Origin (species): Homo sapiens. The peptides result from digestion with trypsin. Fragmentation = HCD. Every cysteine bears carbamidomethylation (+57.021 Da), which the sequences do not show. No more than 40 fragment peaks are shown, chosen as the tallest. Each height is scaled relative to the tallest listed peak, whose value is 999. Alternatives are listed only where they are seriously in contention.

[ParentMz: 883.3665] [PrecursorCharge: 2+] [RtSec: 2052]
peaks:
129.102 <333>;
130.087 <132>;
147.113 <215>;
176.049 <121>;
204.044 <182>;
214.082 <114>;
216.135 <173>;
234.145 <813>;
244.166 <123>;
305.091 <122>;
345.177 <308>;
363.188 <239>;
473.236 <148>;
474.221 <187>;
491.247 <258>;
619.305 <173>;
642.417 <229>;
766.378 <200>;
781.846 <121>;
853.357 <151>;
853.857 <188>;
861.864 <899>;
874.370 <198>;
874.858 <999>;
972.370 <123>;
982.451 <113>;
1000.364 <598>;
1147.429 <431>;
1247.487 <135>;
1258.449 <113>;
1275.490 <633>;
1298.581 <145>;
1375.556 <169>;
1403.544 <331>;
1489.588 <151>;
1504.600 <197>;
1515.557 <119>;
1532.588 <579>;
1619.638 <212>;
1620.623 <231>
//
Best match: (+43.01)-CTYCRSEFQQESK (confidence 99%)
Modifications: carbamylation on the N-terminus | Theoretical neutral mass: 1764.7196 Da | Explained intensity: 78% | Backbone bonds with an ion: 10 of 12 | From protein: Protein FAM76B (FAM76B, Q5HYJ3) | Position in protein: 40-52 | Observed mass: 1764.718 Da | Residues whose order the peaks leave open: C4-R5, S6-E7
What each peak is: 874.858 -> precursor-NH3 2+; 234.145 -> y2; 1275.490 -> b9; 1000.364 -> b7; 1532.588 -> b11; 1147.429 -> b8; 129.102 -> y1-H2O; 1403.544 -> b10; 345.177 -> y3-H2O; 491.247 -> y4; 363.188 -> y3; 147.113 -> y1; 766.378 -> y6; 874.370 -> precursor-H2O 2+; 1504.600 -> a11; 474.221 -> y4-NH3; 204.044 -> b1; 216.135 -> y2-H2O; 619.305 -> y5; 1375.556 -> a10; 473.236 -> y4-H2O; 1298.581 -> y10; 1247.487 -> a9; 130.087 -> y1-NH3; 972.370 -> a7; 305.091 -> b2; 781.846 -> y12 2+; 176.049 -> a1; 1515.557 -> b11-NH3; 982.451 -> y8